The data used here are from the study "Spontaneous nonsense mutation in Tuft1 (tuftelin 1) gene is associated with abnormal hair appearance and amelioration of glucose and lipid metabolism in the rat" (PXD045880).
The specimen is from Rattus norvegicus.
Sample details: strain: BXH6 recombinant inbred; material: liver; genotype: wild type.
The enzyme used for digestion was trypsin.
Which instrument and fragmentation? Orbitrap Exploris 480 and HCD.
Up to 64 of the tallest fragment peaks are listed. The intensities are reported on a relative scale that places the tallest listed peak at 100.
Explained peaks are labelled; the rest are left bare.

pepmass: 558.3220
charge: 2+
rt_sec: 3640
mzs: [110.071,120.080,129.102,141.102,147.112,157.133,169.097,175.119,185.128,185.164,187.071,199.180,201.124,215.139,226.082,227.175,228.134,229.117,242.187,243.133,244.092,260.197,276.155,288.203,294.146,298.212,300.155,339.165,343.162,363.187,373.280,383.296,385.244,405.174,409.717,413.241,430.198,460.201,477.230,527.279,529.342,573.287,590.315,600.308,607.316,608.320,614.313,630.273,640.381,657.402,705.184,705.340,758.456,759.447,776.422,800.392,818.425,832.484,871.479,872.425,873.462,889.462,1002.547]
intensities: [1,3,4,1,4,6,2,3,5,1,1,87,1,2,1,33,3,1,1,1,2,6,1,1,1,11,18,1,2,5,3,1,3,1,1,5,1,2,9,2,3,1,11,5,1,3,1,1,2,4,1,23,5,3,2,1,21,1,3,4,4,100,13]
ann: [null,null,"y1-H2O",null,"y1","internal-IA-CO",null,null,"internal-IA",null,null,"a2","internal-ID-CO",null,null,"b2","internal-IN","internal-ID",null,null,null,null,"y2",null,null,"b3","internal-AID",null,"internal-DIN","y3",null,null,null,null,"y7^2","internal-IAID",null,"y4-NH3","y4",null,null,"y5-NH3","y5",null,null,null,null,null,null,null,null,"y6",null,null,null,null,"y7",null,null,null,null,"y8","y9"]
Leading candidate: IIAIDINSEK
Confidence: 0.99
Runners-up: nothing close
Modified residues: none
From protein: All-trans-retinol dehydrogenase [NAD(+)] ADH4 (Adh4, Q64563)
Residues: 224-233
Taxon: Rattus norvegicus
Neutral mass: 1114.629 Da
Stretches of unproven order: none